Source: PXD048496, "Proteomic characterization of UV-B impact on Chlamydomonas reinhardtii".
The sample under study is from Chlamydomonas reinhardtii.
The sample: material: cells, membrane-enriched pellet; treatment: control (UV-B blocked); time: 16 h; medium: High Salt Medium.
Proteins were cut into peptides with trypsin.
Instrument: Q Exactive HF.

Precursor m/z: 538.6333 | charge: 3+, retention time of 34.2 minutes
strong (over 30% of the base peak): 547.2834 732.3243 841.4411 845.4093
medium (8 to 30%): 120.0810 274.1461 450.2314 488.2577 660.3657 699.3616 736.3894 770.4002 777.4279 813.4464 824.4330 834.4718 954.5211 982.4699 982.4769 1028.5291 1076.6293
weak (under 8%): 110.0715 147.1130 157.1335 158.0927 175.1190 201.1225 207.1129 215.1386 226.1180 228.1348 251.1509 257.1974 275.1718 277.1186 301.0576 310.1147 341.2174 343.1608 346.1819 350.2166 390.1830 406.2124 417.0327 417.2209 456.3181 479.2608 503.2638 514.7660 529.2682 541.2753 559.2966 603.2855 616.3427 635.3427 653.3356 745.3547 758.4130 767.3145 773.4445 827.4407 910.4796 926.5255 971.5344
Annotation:
mz,ion
158.09,y1-NH3
175.12,y1
228.13,internal NL
274.15,y5++
343.16,internal LDN
450.23,y4
529.27,y5-H2O
547.28,y5
660.37,y6
699.36,b6
770.40,b7
773.44,y7
813.45,a8
841.44,b8
926.53,a9
954.52,b9
Proposed sequence: KLDNLDAAILPSSTR, 99%
Modifications: none
Chemical formula: C69H120N20O24
Matched intensity: 46%
Cleavages seen: 7 of 14
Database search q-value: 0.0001
Protein match: Phosphate acetyltransferase (CHLRE_09g396650v5, A8IZZ9)
Precursor neutral mass: 1612.878 Da
Likely also present: GSFEIVHIEDAAGNR/3 at m/z 538.93, with y3 346.18, y4 417.22, y5 488.26, y6 603.29, y7 732.32, y8 845.41, y9 982.47